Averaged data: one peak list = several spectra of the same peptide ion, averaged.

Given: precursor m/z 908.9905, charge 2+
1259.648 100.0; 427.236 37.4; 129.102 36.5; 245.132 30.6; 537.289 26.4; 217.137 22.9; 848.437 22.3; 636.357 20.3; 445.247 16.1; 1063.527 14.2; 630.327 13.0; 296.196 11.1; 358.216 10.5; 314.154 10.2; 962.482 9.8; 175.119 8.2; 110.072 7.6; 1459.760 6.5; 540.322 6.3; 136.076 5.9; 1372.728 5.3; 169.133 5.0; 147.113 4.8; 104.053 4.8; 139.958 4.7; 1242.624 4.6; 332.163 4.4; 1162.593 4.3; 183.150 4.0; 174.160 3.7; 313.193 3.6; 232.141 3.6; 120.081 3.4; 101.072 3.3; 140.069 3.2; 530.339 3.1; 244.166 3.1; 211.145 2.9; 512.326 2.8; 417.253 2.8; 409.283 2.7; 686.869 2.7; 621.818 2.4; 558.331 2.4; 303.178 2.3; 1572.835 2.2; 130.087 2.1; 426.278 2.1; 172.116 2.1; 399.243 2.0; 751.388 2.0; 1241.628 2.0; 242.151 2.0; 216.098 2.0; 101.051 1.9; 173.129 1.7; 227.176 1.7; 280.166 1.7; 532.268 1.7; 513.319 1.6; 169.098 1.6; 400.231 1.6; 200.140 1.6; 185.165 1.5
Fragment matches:
y(1)+ +R: 175.119
y(2)+ +G: 232.141
y(3)+ +A: 303.178
y(5)+ +PH: 537.289
y(6)+ +V: 636.357
y(7)+ +D: 751.388
y(8)+ +P: 848.437
y(9)+ +N: 962.482
y(10)+ +T: 1063.527
y(10)++: 532.268
y(11)+ +V: 1162.593
y(12)+ +P: 1259.648
y(12)++: 630.327
y(13)+ +L: 1372.728
y(13)++: 686.869
y(14)+ +S: 1459.760
y(15)+ +L: 1572.835
b(2)+ +MI: 245.132
b(3)+ +L: 358.216
b(4)+ +S: 445.247
b(5)+ +L: 558.331
y(12)-H2O+: 1241.628
y(12)-NH3+: 1242.624
y(12)-NH3++: 621.818
b(4)-H2O+: 427.236
b(5)-H2O+: 540.322
a(2)+: 217.137
a(4)+: 417.253
a(5)+: 530.339
int(LP-CO): 183.150
int(LP): 211.145
int(TN): 216.098
int(IL): 227.176
immonium M: 104.053
immonium H: 110.072
Interpretation: MILSLPVTNPDVPHAGR (confident)
Mods: none | Backbone bonds with an ion: 14 of 16 | Protein: Hydrogenase-2 operon protein HybE (hybE, P0AAN1) | Organism: Escherichia coli | Order not fixed by the main ion series: M1-I2, P13-H14

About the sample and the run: Sample species: Escherichia coli. Precursors were fragmented using HCD.